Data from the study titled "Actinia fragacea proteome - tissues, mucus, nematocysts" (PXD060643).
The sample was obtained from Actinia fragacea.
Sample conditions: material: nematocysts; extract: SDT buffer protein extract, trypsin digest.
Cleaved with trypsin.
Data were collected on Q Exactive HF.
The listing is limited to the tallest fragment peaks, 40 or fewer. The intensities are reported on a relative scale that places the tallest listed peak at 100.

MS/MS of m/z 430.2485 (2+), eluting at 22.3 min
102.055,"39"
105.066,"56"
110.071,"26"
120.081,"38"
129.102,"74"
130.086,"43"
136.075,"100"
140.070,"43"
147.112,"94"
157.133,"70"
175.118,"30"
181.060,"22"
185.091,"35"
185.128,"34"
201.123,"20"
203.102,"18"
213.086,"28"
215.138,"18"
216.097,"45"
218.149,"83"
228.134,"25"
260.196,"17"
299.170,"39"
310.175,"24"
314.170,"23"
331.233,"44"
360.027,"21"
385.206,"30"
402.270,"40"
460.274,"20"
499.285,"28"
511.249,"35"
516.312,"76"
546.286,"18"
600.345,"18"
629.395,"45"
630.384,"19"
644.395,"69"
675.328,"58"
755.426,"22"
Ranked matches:
  SQAIEALK - confident
Mods: none
Chemical formula: C37H66N10O13
Mass error: +1.6 ppm
Intensity explained: 35%
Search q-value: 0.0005
Protein match: Lysine--tRNA ligase (LOC116286735, A0A6P8GY45)
Assigned peaks: 102.055: E immonium, 129.102: y1-H2O, 130.086: y1-NH3, 147.112: y1, 216.097: b2, 260.196: y2, 314.170: int. AIE, 331.233: y3, 385.206: int. AIEA, 460.274: y4, 511.249: b5-H2O, 644.395: y6, 755.426: y7-NH3